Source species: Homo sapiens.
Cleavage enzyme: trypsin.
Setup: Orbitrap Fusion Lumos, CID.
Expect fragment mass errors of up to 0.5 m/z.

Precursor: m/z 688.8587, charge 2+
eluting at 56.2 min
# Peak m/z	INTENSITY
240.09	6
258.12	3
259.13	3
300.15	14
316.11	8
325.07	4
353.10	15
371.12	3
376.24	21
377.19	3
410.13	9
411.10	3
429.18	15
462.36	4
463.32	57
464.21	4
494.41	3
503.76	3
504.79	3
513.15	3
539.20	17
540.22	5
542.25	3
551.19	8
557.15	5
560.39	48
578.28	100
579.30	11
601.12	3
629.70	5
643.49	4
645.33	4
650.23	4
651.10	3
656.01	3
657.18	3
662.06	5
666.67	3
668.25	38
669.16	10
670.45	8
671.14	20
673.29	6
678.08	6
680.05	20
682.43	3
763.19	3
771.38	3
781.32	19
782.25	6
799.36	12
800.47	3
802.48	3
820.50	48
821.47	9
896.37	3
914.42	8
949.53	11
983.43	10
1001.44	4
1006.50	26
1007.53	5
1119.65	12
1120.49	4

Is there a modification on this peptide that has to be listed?
Yes, namely a TMT 6/10/11-plex tag on K10.

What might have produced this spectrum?
EQLGEEIDSK(tmt), probability 99%

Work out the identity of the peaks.
376.24 -> y1; 463.32 -> y2; 578.28 -> y3; 820.50 -> y5; 949.53 -> y6; 1006.50 -> y7; 503.76 -> y7^2; 1119.65 -> y8; 560.39 -> y8^2; 258.12 -> b2; 371.12 -> b3; 557.15 -> b5; 799.36 -> b7; 914.42 -> b8; 1001.44 -> b9; 802.48 -> y5-18; 240.09 -> b2-18; 353.10 -> b3-18; 410.13 -> b4-18; 539.20 -> b5-18; 668.25 -> b6-18; 781.32 -> b7-18; 896.37 -> b8-18; 983.43 -> b9-18; 771.38 -> a7; 680.05 -> p-18^2; 377.19 -> y1 M+1; 464.21 -> y2 M+1; 579.30 -> y3 M+1; 669.16 -> b6-18 M+1; 782.25 -> b7-18 M+1; 800.47 -> b7 M+1; 821.47 -> y5 M+1; 1007.53 -> y7 M+1; 1120.49 -> y8 M+1